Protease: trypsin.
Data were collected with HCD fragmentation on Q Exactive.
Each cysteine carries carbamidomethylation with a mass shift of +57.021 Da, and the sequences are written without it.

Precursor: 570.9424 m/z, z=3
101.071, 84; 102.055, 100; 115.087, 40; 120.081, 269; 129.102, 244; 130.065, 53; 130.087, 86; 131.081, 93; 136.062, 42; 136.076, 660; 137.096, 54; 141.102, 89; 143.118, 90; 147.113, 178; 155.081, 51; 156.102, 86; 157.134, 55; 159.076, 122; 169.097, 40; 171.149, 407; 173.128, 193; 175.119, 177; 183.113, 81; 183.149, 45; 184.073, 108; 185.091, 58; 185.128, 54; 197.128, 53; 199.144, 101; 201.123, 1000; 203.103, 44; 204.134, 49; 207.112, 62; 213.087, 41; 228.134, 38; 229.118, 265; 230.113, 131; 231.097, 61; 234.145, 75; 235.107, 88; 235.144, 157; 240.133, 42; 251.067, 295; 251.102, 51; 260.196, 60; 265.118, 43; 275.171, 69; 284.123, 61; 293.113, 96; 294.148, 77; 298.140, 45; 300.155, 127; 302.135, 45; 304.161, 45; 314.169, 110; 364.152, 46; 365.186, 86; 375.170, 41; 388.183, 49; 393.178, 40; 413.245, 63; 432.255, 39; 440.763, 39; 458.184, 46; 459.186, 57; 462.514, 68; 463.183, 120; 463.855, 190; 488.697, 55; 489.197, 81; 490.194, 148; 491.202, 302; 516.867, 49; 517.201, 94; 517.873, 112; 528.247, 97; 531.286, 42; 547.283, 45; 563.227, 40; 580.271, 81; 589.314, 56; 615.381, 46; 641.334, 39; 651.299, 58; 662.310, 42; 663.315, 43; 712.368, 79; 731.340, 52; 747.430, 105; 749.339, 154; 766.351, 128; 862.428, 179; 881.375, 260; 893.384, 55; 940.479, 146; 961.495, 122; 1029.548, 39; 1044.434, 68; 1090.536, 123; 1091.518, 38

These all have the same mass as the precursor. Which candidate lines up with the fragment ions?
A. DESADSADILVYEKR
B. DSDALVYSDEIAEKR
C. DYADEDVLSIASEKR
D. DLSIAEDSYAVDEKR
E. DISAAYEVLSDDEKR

E, that is, DISAAYEVLSDDEKR. b and y ions matched in the spectrum: 2 for A, 2 for B, 2 for C, 4 for D and 10 for E.

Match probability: 0.99
Peak assignments: 175.119: y1+, 432.255: y3+, 547.283: y4+, 662.310: y5+, 749.339: y6+, 375.170: y6++, 862.428: y7+, 961.495: y8+, 1090.536: y9+, 229.118: b2+, 298.140: b3-H2O+, 201.123: a2+, 230.113: int SAA, 364.152: int AYE, 393.178: int SAAY, 102.055: imm(E), 136.076: imm(Y)
Probably mixed in: VVDLAIYMSK (2+, m/z 569.81): 147.113: y1+, 199.144: b2+, 234.145: y2+, 314.169: b3+, 365.186: y3+, 528.247: y4+, 641.334: y5+, 712.368: y6+, 940.479: y8+